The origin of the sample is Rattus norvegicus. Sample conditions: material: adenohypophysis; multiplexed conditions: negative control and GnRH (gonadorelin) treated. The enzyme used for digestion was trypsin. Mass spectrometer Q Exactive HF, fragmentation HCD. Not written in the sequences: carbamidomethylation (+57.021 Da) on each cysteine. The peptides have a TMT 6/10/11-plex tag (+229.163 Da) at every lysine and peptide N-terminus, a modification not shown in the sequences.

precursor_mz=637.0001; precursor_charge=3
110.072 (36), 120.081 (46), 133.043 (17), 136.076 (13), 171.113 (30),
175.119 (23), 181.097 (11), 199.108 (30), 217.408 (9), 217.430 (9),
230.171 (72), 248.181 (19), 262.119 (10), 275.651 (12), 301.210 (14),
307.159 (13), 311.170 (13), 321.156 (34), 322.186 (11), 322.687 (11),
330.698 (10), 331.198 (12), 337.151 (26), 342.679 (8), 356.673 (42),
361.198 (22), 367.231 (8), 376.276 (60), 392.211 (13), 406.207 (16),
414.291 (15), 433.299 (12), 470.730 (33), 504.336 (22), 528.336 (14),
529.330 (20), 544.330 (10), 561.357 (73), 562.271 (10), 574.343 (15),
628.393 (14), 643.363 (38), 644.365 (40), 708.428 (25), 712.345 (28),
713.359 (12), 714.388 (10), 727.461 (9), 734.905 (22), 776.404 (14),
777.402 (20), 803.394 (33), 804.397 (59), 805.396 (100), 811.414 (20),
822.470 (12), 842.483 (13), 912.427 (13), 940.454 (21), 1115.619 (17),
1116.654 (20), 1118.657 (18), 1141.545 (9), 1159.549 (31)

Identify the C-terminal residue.
Lysine, i.e. K.

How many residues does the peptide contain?
Peptide length = 12 residues.

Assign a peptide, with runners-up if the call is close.
HNCAVEFNFGQK (high)

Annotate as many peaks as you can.
110.072 (imm. H), 120.081 (imm. F), 133.043 (imm. C(cam)), 230.171 (cleaved tag), 321.156 (b3 2+), 356.673 (b4 2+), 367.231 (b1), 376.276 (y1), 406.207 (b5 2+), 470.730 (b6 2+), 504.336 (y2), 544.330 (y3-NH3), 561.357 (y3), 708.428 (y4), 712.345 (b4), 811.414 (b5), 822.470 (y5), 940.454 (b6)

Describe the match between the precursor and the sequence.
Theory gives m/z 636.9979; the error is then +3.5 ppm.

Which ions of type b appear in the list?
b1, b3, b4, b5 and b6.

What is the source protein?
Heterogeneous nuclear ribonucleoprotein U (Hnrnpu, Q6IMY8), residues 425 to 436.